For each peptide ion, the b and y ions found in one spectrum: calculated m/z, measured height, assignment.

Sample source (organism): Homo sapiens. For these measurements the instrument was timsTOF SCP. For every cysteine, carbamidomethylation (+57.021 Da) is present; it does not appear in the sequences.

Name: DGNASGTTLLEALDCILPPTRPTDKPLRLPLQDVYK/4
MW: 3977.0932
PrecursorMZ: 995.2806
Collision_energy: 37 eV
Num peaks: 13
287.099 55 b3
310.176 52 y2
358.136 97 b4
445.168 81 b5
502.189 46 b6
603.237 73 b7
704.285 42 b8
735.446 89 y12 2+
817.369 46 b9
930.453 100 b10
975.551 99 y8
1059.495 27 b11
1243.616 30 b13

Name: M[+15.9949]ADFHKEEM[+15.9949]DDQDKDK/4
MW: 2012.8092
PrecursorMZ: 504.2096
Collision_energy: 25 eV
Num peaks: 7
374.677 100 y6 2+
390.235 54 y3
481.175 71 b4
633.320 54 y5
698.798 71 y11 2+
748.347 35 y6
1010.410 42 y8

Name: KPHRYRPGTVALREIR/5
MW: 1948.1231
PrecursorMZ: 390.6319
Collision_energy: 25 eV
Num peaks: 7
288.203 64 y2
417.246 30 y3
428.772 65 y7 2+
507.806 52 y9 2+
556.333 100 y10 2+
686.431 36 y5
757.468 53 y6

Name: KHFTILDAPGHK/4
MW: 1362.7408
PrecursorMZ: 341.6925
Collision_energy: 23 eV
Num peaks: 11
219.627 90 y4 2+
284.172 69 y2
312.659 80 y6 2+
341.193 49 y3
438.246 35 y4
509.283 52 y5
514.277 38 b4
624.310 35 y6
627.361 61 b5
737.394 46 y7
855.472 100 b7

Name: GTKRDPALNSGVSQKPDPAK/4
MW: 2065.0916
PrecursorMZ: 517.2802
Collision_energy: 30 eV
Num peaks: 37
279.653 71 b5 2+
315.203 86 y3
328.192 58 y6 2+
363.698 100 b7 2+
420.240 43 b8 2+
430.230 36 y4
435.738 48 y8 2+
443.272 42 b4
477.262 44 b9 2+
485.272 41 y9 2+
513.783 40 y10 2+
520.778 54 b10 2+
527.282 64 y5
549.289 74 b11 2+
557.299 45 y11 2+
558.299 99 b5
598.823 35 b12 2+
614.320 77 y12 2+
642.339 75 b13 2+
655.352 32 b6
655.377 40 y6
670.862 51 y13 2+
706.368 21 b14 2+
726.389 58 b7
754.907 39 y15 2+
783.436 42 y7
839.473 38 b8
870.468 40 y8
876.455 40 b17 2+
890.471 34 y17 2+
953.516 31 b9
954.518 29 y18 2+
969.536 18 y9
1026.558 18 y10
1040.548 25 b10
1097.570 28 b11
1227.633 15 y12

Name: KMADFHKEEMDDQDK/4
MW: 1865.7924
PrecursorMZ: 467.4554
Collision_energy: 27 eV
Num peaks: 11
262.140 31 y2
390.198 97 y3
429.718 64 b7 2+
446.207 68 b4
505.225 69 y4
558.761 100 b9 2+
620.252 71 y5
711.304 36 y11 2+
730.334 98 b6
751.293 60 y6
803.337 39 b13 2+

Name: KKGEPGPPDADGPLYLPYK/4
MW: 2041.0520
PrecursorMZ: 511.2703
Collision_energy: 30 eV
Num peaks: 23
310.176 22 y2
407.229 100 y3
443.261 21 b4
447.260 45 y7 2+
453.738 40 b9 2+
489.256 34 b10 2+
520.313 40 y4
533.284 22 y9 2+
540.314 14 b5
546.770 43 b11 2+
575.280 30 b12 2+
597.336 18 b6
623.807 31 b13 2+
674.843 33 y12 2+
680.349 38 b14 2+
683.376 31 y5
694.388 22 b7
796.460 30 y6
893.513 17 y7
906.468 19 b9
950.535 18 y8
1348.678 22 y12
1359.690 17 b14

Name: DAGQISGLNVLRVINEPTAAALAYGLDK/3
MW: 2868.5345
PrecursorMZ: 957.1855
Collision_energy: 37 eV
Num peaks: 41
244.093 10 b3
262.140 31 y2
372.151 100 b4
375.224 22 y3
432.245 28 y4
485.235 25 b5
572.267 30 b6
595.309 28 y5
595.824 50 y12 2+
612.838 74 b12 2+
629.289 6 b7
660.346 34 y13 2+
662.373 38 b13 2+
666.346 22 y6
717.367 24 y14 2+
718.915 26 b14 2+
742.373 7 b8
775.936 22 b15 2+
779.430 21 y7
840.457 54 b16 2+
850.467 12 y8
921.504 10 y9
939.508 26 b18 2+
955.484 15 b10
958.036 34 y18 2+
975.026 27 b19 2+
1010.545 26 b20 2+
1046.063 17 b21 2+
1064.592 15 y20 2+
1068.568 20 b11
1093.589 16 y11
1121.134 32 y21 2+
1149.644 18 y22 2+
1190.642 16 y12
1193.160 45 y23 2+
1224.670 17 b12
1249.703 22 y24 2+
1319.684 23 y13
1323.738 16 b13
1433.727 18 y14
1436.822 13 b14

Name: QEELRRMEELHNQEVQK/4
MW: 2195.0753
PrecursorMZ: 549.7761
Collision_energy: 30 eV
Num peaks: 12
275.171 46 y2
374.240 79 y3
441.725 92 y7 2+
503.282 87 y4
601.285 75 b9 2+
631.341 92 y5
657.827 83 b10 2+
692.830 100 y11 2+
726.357 70 b11 2+
745.384 76 y6
783.378 98 b12 2+
1072.520 50 b8

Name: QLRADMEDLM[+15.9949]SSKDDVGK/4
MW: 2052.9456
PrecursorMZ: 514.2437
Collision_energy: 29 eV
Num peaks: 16
303.203 64 y3
374.695 90 y7 2+
398.251 73 b3
418.211 51 y8 2+
418.230 39 y4
491.729 100 y9 2+
533.257 51 y5
548.271 87 y10 2+
584.315 56 b5
605.785 49 y11 2+
661.352 6 y6
697.308 22 b12 2+
748.384 54 y7
835.416 64 y8
959.425 38 b8
1095.535 58 y10

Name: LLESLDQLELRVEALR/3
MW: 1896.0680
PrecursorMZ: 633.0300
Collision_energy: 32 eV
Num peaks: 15
356.218 37 b3
359.240 62 y3
372.230 42 y6 2+
443.250 45 b4
493.293 28 y8 2+
556.334 26 b5
613.864 38 y10 2+
671.361 49 b6
671.378 36 y11 2+
727.920 19 y12 2+
743.452 10 y6
771.436 44 y13 2+
835.957 100 y14 2+
892.499 35 y15 2+
1041.546 12 b9

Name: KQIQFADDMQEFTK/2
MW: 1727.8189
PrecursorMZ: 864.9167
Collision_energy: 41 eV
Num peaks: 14
248.160 66 y2
370.245 50 b3
498.303 100 b4
524.271 72 y4
645.372 78 b5
652.330 88 y5
716.409 62 b6
783.371 17 y6
831.436 55 b7
898.398 45 y7
1013.424 34 y8
1205.562 47 b10
1231.530 56 y10
1472.673 9 y12

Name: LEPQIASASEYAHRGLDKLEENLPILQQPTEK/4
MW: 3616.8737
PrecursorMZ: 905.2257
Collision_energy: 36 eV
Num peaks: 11
243.134 100 b2
468.245 53 b4
474.256 69 y4
581.329 89 b5
583.843 90 y10 2+
652.366 50 b6
730.373 59 y6
777.389 95 b14 2+
843.457 21 y7
1053.594 66 y9
1189.573 49 b11

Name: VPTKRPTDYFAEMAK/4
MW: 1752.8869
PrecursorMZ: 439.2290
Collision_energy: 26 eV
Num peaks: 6
218.150 69 y2
349.190 33 y3
448.253 100 b8 2+
478.233 58 y4
549.270 47 y5
895.500 58 b8